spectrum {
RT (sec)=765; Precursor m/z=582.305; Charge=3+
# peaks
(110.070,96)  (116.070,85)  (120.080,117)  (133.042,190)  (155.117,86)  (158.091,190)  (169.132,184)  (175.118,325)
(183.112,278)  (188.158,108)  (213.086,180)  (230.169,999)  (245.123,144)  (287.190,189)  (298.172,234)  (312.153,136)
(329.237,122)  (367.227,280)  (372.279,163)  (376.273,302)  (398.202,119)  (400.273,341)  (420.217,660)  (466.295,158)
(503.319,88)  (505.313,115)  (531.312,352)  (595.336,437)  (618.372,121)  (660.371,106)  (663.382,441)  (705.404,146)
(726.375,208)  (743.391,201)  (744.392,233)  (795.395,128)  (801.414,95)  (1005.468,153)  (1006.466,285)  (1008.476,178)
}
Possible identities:
#1 [+229.1629]-HVEMC[+57.0215]PVGTEK[+229.1629] (confidence 99%)
Theoretical neutral mass: 1743.9054 Da
Intensity explained: 39%
Backbone bonds with an ion: 7 of 10
Observed mass: 1743.893 Da
Fragment assignments: 110.070: Imm-H | 133.042: Imm-C(cam) | 230.169: tag ion | 298.172: b3++ | 367.227: b1 | 376.273: y1 | 466.295: b2 | 505.313: y2 | 595.336: b3 | 663.382: y4 | 726.375: b4

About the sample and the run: Digestion enzyme: trypsin. Tandem mass spectra were obtained by HCD.